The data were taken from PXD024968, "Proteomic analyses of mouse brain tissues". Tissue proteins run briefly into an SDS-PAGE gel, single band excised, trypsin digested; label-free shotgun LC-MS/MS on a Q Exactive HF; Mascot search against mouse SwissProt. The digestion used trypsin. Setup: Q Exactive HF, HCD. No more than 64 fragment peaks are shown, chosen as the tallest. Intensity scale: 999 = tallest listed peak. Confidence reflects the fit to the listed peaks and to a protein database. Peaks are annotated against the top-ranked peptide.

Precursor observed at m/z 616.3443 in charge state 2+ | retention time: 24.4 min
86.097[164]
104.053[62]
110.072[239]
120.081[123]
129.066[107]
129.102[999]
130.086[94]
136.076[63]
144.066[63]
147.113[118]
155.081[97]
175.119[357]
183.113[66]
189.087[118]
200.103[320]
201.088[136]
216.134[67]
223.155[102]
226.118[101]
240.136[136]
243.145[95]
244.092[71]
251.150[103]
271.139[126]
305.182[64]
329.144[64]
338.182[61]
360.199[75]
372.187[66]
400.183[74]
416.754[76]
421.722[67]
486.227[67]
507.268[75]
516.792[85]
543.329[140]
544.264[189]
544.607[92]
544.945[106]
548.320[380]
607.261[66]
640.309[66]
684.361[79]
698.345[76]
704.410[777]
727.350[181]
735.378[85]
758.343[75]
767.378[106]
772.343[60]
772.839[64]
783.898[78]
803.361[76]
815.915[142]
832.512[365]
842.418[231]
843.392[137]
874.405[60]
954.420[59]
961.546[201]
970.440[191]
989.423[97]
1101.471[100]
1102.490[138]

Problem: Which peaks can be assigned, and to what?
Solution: 175.12 y1 +R, 338.18 y2 +Y, 548.32 y4 +PL, 704.41 y6 +GV, 832.51 y7 +K, 416.75 y7++, 961.55 y8 +E, 516.79 y9++ +A, 129.07 b2 +AG, 200.10 b3 +A, 271.14 b4 +A, 400.18 b5 +E, 684.36 b8 +KGV, 243.15 a4, 372.19 a5, 329.14 GAAE internal, 86.10 imm L/I, 136.08 imm Y

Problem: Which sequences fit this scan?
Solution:
- AGAAEKGVPLYR | near certain, 99%